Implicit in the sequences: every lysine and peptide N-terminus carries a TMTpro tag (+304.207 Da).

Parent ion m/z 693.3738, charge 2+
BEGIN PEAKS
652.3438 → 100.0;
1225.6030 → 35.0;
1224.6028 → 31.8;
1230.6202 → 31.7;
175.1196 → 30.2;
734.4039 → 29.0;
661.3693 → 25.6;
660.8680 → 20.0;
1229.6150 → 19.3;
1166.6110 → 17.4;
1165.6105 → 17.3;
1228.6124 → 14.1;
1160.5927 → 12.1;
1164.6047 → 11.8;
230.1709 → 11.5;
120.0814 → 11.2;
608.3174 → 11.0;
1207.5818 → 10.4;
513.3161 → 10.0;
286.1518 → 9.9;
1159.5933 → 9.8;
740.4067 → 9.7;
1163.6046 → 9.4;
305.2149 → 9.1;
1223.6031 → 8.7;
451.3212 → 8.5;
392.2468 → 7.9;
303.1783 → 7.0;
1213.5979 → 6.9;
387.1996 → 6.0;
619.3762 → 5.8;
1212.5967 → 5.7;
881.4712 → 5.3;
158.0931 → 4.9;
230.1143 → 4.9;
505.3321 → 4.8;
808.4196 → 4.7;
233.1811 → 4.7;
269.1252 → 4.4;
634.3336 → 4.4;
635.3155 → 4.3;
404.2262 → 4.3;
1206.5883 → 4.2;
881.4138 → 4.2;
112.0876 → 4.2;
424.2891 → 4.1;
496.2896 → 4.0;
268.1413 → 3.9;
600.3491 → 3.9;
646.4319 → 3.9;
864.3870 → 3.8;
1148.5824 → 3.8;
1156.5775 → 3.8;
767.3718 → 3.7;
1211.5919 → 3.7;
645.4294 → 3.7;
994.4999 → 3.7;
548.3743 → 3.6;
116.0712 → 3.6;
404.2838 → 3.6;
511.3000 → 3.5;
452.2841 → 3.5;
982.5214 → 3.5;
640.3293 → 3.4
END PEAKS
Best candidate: SLNDFTTQR (confident, 99%)
Mods: only the fixed ones
Molecular formula: C53[13C]7H97N15[15N]2O20
Mass error: +4.3 ppm
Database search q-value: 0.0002
Protein match: Myosin-6 (Myh6, Q02566)
Species: Mus musculus
Residues whose order the peaks leave open: none
Fragment ions: Imm-R-NH3 112.0876, Imm-F 120.0814, y1-NH3+ 158.0931, y1+ 175.1196, y2-NH3+ 286.1518, y2+ 303.1783, whole tag 305.2149, y3-NH3+ 387.1996, b1+ 392.2468, y3+ 404.2262, b2+ 505.3321, b3+ 619.3762, y5-H2O+ 634.3336, y5-NH3+ 635.3155, y5+ 652.3438, b4+ 734.4039, y6+ 767.3718, y7-NH3+ 864.3870, y7+ 881.4138, b5+ 881.4712, b6+ 982.5214, y8+ 994.4999

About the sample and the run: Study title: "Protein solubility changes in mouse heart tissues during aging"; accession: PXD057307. The sample comes from Mus musculus. Conditions of this sample: material: heart tissue; fraction: 31. The enzyme used for digestion was trypsin. Acquisition: HCD on Q Exactive HF.